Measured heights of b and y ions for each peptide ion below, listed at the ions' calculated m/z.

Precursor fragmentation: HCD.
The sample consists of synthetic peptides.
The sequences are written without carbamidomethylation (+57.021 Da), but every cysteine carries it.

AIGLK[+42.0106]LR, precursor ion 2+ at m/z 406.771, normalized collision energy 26
175.119=20 "y1"
185.128=110 "b2"
242.150=30 "b3"
288.203=30 "y2"
314.711=20 "y5++"
371.253=40 "y6++"
458.309=100 "y3"
571.393=40 "y4"
628.414=999 "y5"

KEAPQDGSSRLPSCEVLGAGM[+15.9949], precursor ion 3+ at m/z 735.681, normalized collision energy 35
166.053=929 "y1"
223.075=999 "y2"
258.145=50 "b2"
294.112=140 "y3"
329.182=150 "b3"
351.133=200 "y4"
464.217=90 "y5"
528.757=30 "b10++"
554.293=10 "b5"
585.299=30 "b11++"
633.826=20 "b12++"
669.320=80 "b6"
677.341=20 "b13++"
757.357=80 "b14++"
813.374=60 "b8"
821.878=350 "b15++"
871.412=260 "b16++"
927.954=80 "b17++"
956.465=110 "b18++"
974.449=30 "y19++"
991.984=60 "b19++"
1020.494=30 "b20++"
1056.507=20 "b10"

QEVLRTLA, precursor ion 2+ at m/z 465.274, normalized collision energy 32
203.139=50 "y2"
258.108=100 "b2"
357.177=30 "b3"
364.208=30 "b6++"
420.751=150 "b7++"
460.288=400 "y4"
573.372=789 "y5"
672.440=999 "y6"
727.410=20 "b6"
801.483=220 "y7"

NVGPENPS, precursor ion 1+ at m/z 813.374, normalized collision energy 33
203.103=999 "y2"
214.119=250 "b2"
271.140=160 "b3"
317.146=430 "y3"
497.235=380 "b5"
543.241=509 "y5"
600.262=639 "y6"
611.278=210 "b6"
699.331=130 "y7"